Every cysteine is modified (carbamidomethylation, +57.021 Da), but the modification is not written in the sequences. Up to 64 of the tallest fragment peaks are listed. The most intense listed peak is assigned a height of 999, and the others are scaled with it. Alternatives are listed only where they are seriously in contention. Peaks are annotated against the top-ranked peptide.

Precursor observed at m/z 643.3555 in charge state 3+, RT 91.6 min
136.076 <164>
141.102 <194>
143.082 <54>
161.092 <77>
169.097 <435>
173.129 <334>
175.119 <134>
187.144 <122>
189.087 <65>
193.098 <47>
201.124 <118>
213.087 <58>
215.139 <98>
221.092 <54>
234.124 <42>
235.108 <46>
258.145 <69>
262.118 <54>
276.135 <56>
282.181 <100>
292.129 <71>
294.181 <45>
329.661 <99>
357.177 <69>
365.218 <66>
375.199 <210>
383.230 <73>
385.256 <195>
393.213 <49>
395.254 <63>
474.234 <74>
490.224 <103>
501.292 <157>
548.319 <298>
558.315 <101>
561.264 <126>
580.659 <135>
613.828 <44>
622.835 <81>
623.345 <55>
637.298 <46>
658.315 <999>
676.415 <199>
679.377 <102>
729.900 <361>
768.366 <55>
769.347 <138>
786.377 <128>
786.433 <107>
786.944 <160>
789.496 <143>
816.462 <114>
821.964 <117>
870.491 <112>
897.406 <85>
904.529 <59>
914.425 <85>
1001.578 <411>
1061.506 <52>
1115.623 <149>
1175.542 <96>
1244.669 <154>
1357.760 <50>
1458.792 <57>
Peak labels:
175.12,y1 +R
385.26,y3 +PL
548.32,y4 +Y
676.42,y5 +K
789.50,y6 +I
395.25,y6²⁺
904.53,y7 +D
1001.58,y8 +P
501.29,y8²⁺
1115.62,y9 +N
558.32,y9²⁺
1244.67,y10 +E
622.84,y10²⁺
1357.76,y11 +L
679.38,y11²⁺
1458.79,y12 +T
729.90,y12²⁺
821.96,y14²⁺ +AI
870.49,y15²⁺ +P
580.66,y15³⁺
189.09,b2 +ST
357.18,b4 +PA
613.83,y10-H2O²⁺
161.09,a2
258.15,a3
141.10,internal-PA-CO
169.10,internal-PA
187.14,internal-IT-CO
213.09,internal-PD
215.14,internal-IT
282.18,internal-PAI
383.23,internal-TPAI
136.08,imm(Y)
What it could be:
1. STPAITLENPDIKYPLR (99%)
Elemental formula: C87H142N22O27; Calculated mass: 1927.0415 Da; Explained intensity: 55%; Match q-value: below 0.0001; Precursor neutral mass: 1927.045 Da; Stretches of unproven order: S1-T2, P15-L16
Another precursor seems to contribute: SLGYAYVNFQQPADAER (3+, m/z 643.65): b2 201.12, y3 375.20, y4 490.22, y5 561.26, y6 658.32, y7 786.38, y9 1061.51, y10 1175.54

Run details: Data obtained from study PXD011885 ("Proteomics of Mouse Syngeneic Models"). The sample is from Mus musculus. The protease used was trypsin. Instrument = Q Exactive; fragmentation = HCD.